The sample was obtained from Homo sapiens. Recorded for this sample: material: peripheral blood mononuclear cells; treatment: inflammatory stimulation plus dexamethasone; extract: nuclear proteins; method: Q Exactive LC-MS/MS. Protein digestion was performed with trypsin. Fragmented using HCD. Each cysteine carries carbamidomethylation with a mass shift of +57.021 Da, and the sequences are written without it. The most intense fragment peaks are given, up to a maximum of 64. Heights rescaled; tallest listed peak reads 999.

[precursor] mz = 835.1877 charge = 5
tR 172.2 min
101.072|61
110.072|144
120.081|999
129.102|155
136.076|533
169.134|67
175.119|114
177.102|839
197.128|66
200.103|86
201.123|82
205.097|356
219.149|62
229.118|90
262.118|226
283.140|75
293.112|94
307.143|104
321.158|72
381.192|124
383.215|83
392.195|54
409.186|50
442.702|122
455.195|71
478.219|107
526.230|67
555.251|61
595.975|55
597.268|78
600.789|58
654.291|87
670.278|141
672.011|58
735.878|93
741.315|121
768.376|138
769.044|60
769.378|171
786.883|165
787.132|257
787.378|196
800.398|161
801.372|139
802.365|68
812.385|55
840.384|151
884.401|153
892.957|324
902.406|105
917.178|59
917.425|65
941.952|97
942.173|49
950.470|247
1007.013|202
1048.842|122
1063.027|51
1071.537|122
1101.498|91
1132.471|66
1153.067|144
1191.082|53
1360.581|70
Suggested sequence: GFGFVEFEDPRDADDAVYELDGKELCSERVTIEHAR
ID confidence: 0.90
Mods: only the fixed ones
Organism: Homo sapiens
Measured neutral mass: 4170.902 Da
Residues the ladder does not order: G1-F2, V5-D9, P10-V17, G22-K23, L25-E33, H34-A35
Marked peaks: 120.081 = immonium F; 177.102 = a2; 136.076 = immonium Y; 205.097 = b2; 892.957 = y15++; 950.470 = y16++; 262.118 = b3; 1007.013 = y17++; 800.398 = y13++; 1153.067 = y19++; 110.072 = immonium H; 670.278 = internal PRDADD; 381.192 = a4; 1048.842 = y27+++; 1071.537 = y18++; 175.119 = y1; 941.952 = y16-NH3++; 293.112 = internal YE; 735.878 = y12++; 229.118 = internal VE; 383.215 = y3; 201.123 = internal VT; 555.251 = internal PRDAD; 769.044 = y19+++; 1063.027 = y18-NH3++; 409.186 = b4